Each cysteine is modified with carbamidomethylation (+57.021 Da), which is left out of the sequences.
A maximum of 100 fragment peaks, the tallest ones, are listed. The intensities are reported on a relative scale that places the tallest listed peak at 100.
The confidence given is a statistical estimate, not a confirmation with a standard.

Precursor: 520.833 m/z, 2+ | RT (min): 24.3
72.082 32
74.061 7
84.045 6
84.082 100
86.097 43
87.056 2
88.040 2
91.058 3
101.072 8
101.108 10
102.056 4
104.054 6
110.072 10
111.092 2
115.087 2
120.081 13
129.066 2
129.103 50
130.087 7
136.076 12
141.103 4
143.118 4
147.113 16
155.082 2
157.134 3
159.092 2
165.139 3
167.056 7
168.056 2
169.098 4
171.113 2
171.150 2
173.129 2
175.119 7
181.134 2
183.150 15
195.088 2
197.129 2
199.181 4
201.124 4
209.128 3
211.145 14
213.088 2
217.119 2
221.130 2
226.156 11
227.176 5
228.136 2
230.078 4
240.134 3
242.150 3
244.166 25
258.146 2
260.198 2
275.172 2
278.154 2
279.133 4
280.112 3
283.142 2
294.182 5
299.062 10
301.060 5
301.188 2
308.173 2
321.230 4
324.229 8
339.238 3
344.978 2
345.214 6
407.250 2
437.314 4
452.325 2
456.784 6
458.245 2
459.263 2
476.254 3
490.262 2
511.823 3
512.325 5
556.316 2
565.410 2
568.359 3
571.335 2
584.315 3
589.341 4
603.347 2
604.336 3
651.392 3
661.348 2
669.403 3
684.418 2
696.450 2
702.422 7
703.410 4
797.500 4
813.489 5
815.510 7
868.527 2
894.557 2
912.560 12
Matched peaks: 147.11 is y1, 244.17 is y2, 345.21 is y3, 476.25 is y4, 589.34 is y5, 702.42 is y6, 815.51 is y7, 912.56 is y8, 456.78 is y8²⁺, 226.16 is b2, 339.24 is b3, 452.33 is b4, 565.41 is b5, 696.45 is b6, 797.50 is b7, 894.56 is b8, 129.10 is y1-H2O, 130.09 is y1-NH3, 458.25 is y4-H2O, 571.34 is y5-H2O, 684.42 is y6-H2O, 209.13 is b2-NH3, 321.23 is b3-H2O, 101.11 is a1, 511.82 is parent-H2O²⁺, 324.23 is internal PLI, 437.31 is internal PLIL, 459.26 is internal ILMT, 669.40 is internal PLILMT, 74.06 is Imm-T, 84.08 is Imm-K-NH3, 86.10 is Imm-L/I, 104.05 is Imm-M
Ranking: {"KPLILMTPK": "secure, 99%"}
Formula: C49H89N11O11S; Monoisotopic mass: 1039.6464 Da; Intensity explained: 57%; Cleavages seen: 8 of 8; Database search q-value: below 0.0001; Source protein: 2-oxoglutarate dehydrogenase, mitochondrial (HERILL_LOCUS5994, A0A7R8YRR5); Residues the ladder does not order: none

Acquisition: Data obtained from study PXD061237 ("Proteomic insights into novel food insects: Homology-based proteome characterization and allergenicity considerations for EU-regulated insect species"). Sample details: material: dried whole insect powder. The proteins underwent trypsin digestion. The peptides were measured on Q Exactive HF.